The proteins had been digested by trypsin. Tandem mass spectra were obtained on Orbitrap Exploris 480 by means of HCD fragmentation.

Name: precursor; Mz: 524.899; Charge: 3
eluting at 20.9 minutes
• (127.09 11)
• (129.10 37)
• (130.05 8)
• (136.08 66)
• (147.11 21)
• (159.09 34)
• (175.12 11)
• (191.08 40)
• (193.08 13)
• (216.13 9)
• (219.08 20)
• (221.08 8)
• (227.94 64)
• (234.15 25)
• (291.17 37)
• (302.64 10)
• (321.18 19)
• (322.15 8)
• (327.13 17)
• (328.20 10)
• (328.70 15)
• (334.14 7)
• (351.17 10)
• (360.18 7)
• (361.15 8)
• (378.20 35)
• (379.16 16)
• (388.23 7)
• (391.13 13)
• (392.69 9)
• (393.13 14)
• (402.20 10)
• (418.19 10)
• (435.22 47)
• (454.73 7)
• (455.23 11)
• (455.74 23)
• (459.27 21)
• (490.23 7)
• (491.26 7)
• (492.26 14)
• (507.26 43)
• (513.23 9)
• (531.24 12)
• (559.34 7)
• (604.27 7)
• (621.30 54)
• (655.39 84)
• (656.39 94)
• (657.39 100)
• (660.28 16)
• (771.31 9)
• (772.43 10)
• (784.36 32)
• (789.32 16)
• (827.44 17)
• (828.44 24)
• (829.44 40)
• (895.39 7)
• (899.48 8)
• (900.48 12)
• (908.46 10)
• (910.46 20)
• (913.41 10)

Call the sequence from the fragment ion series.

The uncharged mass of the precursor at m/z 524.899 (3+) is 1571.675 Da.

y-ion series, C-terminus onward, starting at 19.018 (water plus a proton):
y1 147.11: +128.09 = K
y2 234.15: +87.04 = S
y3 321.18: +87.03 = S
y4 435.22: +114.04 = N
y5 621.30: +186.08 = W
y6 784.36: +163.06 = Y
y7 913.41: +129.05 = E
End of the y ladder to MH+: 659.27 = unidentified residues

b ladder, starting at 1.007 for a proton, read from the N-terminus:
b 402.20: +401.19 = unidentified residues
b 531.24: +129.04 = E
b 660.28: +129.04 = E
b 789.32: +129.04 = E

Together the steps give <401.19>EEEYWNSSK, with each open stretch written as its mass.

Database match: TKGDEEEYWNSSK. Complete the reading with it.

TKGD accounts for the 401.19 gap (calc. 401.191).
Peptide mass: 1571.674 Da (calculated).

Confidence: confident, 99%
Peaks accounted for: y1-H2O at 129.10, imm. Y at 136.08, y1 at 147.11, imm. W at 159.09, y2-H2O at 216.13, y2 at 234.15, y5-NH3^2 at 302.64, y3 at 321.18, y6^2 at 392.69, b4 at 402.20, y4-NH3 at 418.19, y4 at 435.22, b5-H2O at 513.23, b5 at 531.24, y5-NH3 at 604.27, y5 at 621.30, b6 at 660.28, b7-H2O at 771.31, y6 at 784.36, b7 at 789.32, y7-H2O at 895.39, y7 at 913.41